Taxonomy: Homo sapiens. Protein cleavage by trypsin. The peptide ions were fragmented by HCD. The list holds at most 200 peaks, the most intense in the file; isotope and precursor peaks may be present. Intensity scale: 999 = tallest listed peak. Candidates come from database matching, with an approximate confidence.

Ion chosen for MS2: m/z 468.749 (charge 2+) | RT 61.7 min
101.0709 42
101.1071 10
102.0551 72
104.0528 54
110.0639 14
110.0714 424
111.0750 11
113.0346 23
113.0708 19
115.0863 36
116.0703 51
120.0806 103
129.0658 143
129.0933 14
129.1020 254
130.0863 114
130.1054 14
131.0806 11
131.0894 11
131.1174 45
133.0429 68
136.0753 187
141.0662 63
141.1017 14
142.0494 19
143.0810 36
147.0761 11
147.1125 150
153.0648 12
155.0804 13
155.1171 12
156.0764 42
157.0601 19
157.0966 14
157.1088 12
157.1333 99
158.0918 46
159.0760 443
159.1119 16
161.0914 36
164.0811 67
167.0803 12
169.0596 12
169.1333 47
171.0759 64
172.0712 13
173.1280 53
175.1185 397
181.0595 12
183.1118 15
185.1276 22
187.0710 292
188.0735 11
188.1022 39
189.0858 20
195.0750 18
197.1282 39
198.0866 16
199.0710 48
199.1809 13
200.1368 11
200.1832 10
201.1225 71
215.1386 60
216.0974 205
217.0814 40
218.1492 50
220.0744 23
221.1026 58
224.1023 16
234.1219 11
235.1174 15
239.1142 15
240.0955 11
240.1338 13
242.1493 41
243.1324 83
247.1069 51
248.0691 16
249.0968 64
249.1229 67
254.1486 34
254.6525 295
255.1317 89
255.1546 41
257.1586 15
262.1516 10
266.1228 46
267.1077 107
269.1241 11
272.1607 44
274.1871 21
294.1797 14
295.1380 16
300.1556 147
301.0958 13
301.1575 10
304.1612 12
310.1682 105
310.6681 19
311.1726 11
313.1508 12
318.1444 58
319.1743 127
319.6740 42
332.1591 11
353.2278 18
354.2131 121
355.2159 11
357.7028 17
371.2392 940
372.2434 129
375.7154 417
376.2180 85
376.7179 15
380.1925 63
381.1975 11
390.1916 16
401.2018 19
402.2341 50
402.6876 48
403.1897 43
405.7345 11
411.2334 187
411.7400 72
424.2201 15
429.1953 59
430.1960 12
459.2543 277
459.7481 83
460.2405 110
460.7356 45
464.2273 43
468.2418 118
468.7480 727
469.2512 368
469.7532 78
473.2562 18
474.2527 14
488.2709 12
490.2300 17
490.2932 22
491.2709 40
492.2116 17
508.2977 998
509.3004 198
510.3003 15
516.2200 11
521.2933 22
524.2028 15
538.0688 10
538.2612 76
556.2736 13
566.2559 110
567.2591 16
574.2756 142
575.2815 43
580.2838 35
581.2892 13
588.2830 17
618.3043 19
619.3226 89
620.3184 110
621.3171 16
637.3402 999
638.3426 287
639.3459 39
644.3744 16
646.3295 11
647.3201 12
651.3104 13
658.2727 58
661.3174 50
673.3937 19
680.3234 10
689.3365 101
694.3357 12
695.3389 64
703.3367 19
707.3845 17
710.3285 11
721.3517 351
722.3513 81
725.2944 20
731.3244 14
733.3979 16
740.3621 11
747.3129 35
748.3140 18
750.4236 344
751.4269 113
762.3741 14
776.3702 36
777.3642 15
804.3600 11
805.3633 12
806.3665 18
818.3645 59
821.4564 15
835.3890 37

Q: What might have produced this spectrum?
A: N[Deamidated]AIEHPVR (confidence 99%)

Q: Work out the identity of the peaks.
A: 102.0551 = imm. E; 110.0714 = imm. H; 111.0750 = imm. H 13C; 157.1088 = y1-H2O; 157.1333 = int(AI-CO); 158.0918 = y1-NH3; 159.0760 = a2; 169.0596 = b2-H2O; 169.1333 = int(PV-CO); 175.1185 = y1; 185.1276 = int(AI); 187.0710 = b2; 188.0735 = b2 13C; 197.1282 = int(PV); 215.1386 = int(IE-CO); 235.1174 = int(HP); 239.1142 = int(EH-CO); 243.1324 = int(IE); 249.0968 = int(EH-H2O); 254.6525 = y4++; 255.1546 = y4++ 13C; 257.1586 = y2-NH3; 267.1077 = int(EH); 272.1607 = a3; 274.1871 = y2; 300.1556 = b3; 301.1575 = b3 13C; 310.1682 = y5-H2O++; 310.6681 = y5-H2O++ 13C; 311.1726 = y5-H2O++ 13C2; 319.1743 = y5++; 319.6740 = y5++ 13C; 332.1591 = b6++; 353.2278 = y3-H2O; 354.2131 = y3-NH3; 355.2159 = y3-NH3 13C; 371.2392 = y3; 372.2434 = y3 13C; 375.7154 = y6++; 376.2180 = y6++ 13C; 376.7179 = y6++ 13C2; 380.1925 = int(IEH); 381.1975 = int(IEH) 13C; 401.2018 = a4; 411.2334 = y7++; 429.1953 = b4; 430.1960 = b4 13C; 468.7480 = parent++; 469.2512 = parent++ 13C; 469.7532 = parent++ 13C2; 491.2709 = y4-NH3; 508.2977 = y4; 509.3004 = y4 13C; 510.3003 = y4 13C2; 538.2612 = a5; 566.2559 = b5; 567.2591 = b5 13C; 620.3184 = y5-NH3; 621.3171 = y5-NH3 13C; 637.3402 = y5; 638.3426 = y5 13C; 639.3459 = y5 13C2; 733.3979 = y6-NH3; 750.4236 = y6; 751.4269 = y6 13C; 762.3741 = b7; 821.4564 = y7
Likely co-fragmented peptide: TNFDGPSAK/2 at m/z 468.73, with 147.1125 = y1; 216.0974 = b2; 218.1492 = y2; 402.2341 = y4; 459.2543 = y5; 721.3517 = y7; 835.3890 = y8